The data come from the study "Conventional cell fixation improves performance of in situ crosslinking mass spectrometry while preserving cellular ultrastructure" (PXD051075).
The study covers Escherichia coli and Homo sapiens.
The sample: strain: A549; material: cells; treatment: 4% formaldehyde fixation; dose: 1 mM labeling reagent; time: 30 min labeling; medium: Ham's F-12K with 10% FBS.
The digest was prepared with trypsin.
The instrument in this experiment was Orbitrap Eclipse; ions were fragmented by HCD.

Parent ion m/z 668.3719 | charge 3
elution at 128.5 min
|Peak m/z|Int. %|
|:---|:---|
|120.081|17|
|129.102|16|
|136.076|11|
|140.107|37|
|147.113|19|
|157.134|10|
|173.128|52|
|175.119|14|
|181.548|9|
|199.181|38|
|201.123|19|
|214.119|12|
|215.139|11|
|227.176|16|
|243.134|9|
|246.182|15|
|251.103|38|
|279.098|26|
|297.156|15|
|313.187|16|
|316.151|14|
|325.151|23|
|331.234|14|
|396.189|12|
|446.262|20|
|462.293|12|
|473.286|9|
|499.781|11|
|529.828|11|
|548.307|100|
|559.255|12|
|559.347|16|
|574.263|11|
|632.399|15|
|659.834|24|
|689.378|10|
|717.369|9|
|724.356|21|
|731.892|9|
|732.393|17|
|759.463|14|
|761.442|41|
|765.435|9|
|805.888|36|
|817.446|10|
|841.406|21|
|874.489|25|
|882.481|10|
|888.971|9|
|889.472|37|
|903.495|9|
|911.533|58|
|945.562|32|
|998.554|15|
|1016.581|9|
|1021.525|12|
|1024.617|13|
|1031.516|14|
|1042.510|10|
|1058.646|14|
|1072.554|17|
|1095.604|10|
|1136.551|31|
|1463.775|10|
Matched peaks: 120.081 is imm(F); 129.102 is y1-H2O; 147.113 is y1; 199.181 is a2; 227.176 is b2; 331.234 is y2; 499.781 is y8-NH3++; 731.892 is y13++; 765.435 is y6; 888.971 is y17++; 889.472 is b10; 998.554 is y8-NH3
Hits:
1. ILGSGISSSSVLHGMVFK(prop)K (confidence 40%)
Neutral mass: 2002.094 Da